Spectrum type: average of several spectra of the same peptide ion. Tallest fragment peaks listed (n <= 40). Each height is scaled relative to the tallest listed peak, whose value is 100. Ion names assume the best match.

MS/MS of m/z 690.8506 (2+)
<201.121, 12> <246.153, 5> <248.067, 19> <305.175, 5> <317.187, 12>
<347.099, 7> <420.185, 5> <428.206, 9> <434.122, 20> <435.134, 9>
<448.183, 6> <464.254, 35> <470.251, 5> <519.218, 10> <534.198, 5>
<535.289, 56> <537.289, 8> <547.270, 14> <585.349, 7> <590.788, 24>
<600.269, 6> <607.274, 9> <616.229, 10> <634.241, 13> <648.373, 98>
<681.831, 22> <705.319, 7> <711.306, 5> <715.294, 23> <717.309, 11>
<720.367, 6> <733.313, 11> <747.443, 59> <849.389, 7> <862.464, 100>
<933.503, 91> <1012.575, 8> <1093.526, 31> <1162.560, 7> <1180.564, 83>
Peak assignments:
- 201.121: b2
- 246.153: y2
- 248.067: SC[Carbamidomethyl] internal
- 317.187: y3
- 347.099: C[Carbamidomethyl]AD internal
- 420.185: a4
- 434.122: SC[Carbamidomethyl]AD internal
- 448.183: b4
- 464.254: y4
- 519.218: b5
- 535.289: y5
- 547.270: y10²⁺
- 590.788: y11²⁺
- 616.229: b6-H2O
- 634.241: b6
- 648.373: y6
- 681.831: prec-H2O²⁺
- 705.319: a7
- 715.294: b7-H2O
- 733.313: b7
- 747.443: y7
- 862.464: y8
- 933.503: y9
- 1093.526: y10
- 1162.560: y11-H2O
- 1180.564: y11
Call: TVSC[Carbamidomethyl]ADVLAFAAR
Posterior probability: 0.99
Molecular formula: C59H97N17O19S | Monoisotopic mass: 1379.6867 Da | Explained intensity: 89% | Stretches of unproven order: T1-V2, A12-R13

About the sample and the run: The sample was prepared from Zea mays. These are CID spectra.